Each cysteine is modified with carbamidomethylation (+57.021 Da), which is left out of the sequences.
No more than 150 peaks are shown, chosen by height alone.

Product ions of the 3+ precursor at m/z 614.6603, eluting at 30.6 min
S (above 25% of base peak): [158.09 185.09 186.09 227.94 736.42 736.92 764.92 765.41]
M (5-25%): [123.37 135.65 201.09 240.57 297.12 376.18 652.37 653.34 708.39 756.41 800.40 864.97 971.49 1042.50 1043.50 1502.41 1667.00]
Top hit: (ac)-AAEGPATRPIQVAEHPR
Confidence: very likely
Mods: acetylation on the N-terminus | Elemental formula: C79H128N26O25 | Precursor error: +2.5 ppm | Intensity explained: 43% | Cleavages seen: 6 of 16 | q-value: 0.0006 | Protein match: N-acetylgalactosamine kinase (GALK2, A0A0P6K8W4) | Precursor neutral mass: 1840.959 Da | Residues whose order the peaks leave open: P5-A6, T7-Q11, V12-R17
Interpreted peaks: 708.39 -> y6, 652.37 -> y11^2+, 736.42 -> y13^2+ +PA, 764.92 -> y14^2+ +G, 864.97 -> y16^2+ +AE, 185.09 -> b2 +(ac)-AA, 158.09 -> y1-NH3, 756.41 -> y14-NH3^2+, 201.09 -> int. AE, 736.92 -> y13^2+ 13C

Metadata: Species in the dataset: Mus musculus and Heterocephalus glaber. Tissue homogenized in RIPA, SDS-PAGE, gel bands (22-65 kDa) excised, reduced, alkylated, trypsin digested, StageTip cleanup; nanoLC C18 on Orbitrap Exploris 480 with FAIMS (-40/-60 V), DDA top 12. The sample: extract: in-gel tryptic digest. The digesting enzyme was trypsin. Instrument = Orbitrap Exploris 480; fragmentation = HCD.